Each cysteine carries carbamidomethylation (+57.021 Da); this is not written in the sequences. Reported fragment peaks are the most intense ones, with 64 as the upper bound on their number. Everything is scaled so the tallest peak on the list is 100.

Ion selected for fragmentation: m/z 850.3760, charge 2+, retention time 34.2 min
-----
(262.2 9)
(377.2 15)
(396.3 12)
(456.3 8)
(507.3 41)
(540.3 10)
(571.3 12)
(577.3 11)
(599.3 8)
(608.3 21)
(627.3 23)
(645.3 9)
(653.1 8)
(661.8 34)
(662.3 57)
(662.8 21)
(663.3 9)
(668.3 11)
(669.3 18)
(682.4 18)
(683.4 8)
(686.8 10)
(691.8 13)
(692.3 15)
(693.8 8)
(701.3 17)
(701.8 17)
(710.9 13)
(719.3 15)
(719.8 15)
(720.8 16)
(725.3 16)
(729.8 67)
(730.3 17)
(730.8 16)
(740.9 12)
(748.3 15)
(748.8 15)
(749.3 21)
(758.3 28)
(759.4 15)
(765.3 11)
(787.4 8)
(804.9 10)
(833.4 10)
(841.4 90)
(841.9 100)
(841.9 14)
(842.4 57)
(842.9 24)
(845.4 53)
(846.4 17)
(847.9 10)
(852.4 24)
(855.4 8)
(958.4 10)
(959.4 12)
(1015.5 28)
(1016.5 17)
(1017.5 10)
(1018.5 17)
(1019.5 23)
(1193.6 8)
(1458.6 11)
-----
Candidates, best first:
  QIGPCEGISMGDHLW - 99%
Elemental formula: C73H110N20O23S2
Theoretical neutral mass: 1698.7494 Da
Precursor error: -7.0 ppm
Cleavages seen: 8 of 14
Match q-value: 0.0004
Source protein: Glutamine synthetase (GLUL, P15104)
Taxon: Homo sapiens
Residues the ladder does not order: Q1-I2, C5-E6, G11-W15
Interpreted peaks:
-----
(262.2 9) (unknown)
(377.2 15) (unknown)
(396.3 12) (b4)
(456.3 8) (unknown)
(507.3 41) (unknown)
(540.3 10) (unknown)
(571.3 12) (unknown)
(577.3 11) (unknown)
(599.3 8) (unknown)
(608.3 21) (unknown)
(627.3 23) (y5)
(645.3 9) (unknown)
(653.1 8) (y11^2)
(661.8 34) (unknown)
(662.3 57) (unknown)
(662.8 21) (unknown)
(663.3 9) (unknown)
(668.3 11) (b6-17)
(669.3 18) (unknown)
(682.4 18) (unknown)
(683.4 8) (unknown)
(686.8 10) (unknown)
(691.8 13) (unknown)
(692.3 15) (unknown)
(693.8 8) (unknown)
(701.3 17) (y12^2)
(701.8 17) (unknown)
(710.9 13) (unknown)
(719.3 15) (unknown)
(719.8 15) (unknown)
(720.8 16) (unknown)
(725.3 16) (b7-17)
(729.8 67) (y13^2)
(730.3 17) (unknown)
(730.8 16) (unknown)
(740.9 12) (unknown)
(748.3 15) (unknown)
(748.8 15) (unknown)
(749.3 21) (unknown)
(758.3 28) (y6)
(759.4 15) (y6 iso1)
(765.3 11) (unknown)
(787.4 8) (unknown)
(804.9 10) (unknown)
(833.4 10) (unknown)
(841.4 90) (precursor-18^2)
(841.9 100) (unknown)
(841.9 14) (unknown)
(842.4 57) (unknown)
(842.9 24) (unknown)
(845.4 53) (y7)
(846.4 17) (y7 iso1)
(847.9 10) (unknown)
(852.4 24) (unknown)
(855.4 8) (b8)
(958.4 10) (y8)
(959.4 12) (unknown)
(1015.5 28) (y9)
(1016.5 17) (y9 iso1)
(1017.5 10) (unknown)
(1018.5 17) (unknown)
(1019.5 23) (unknown)
(1193.6 8) (unknown)
(1458.6 11) (y13)
-----

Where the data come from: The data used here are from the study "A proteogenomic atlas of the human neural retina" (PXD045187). Sample origin: Homo sapiens. Retina homogenised, reduced/alkylated, in-solution digestion with trypsin, chymotrypsin or LysC+AspN; Evosep One C18 (30 samples/day), timsTOF Pro 2, positive mode dda-PASEF. Recorded for this sample: material: neural retina; clinical group: healthy (no visual impairment). enzyme=chymotrypsin. The instrument used was timsTOF Pro 2. Fragment masses are of low resolution, good to about 0.5 m/z.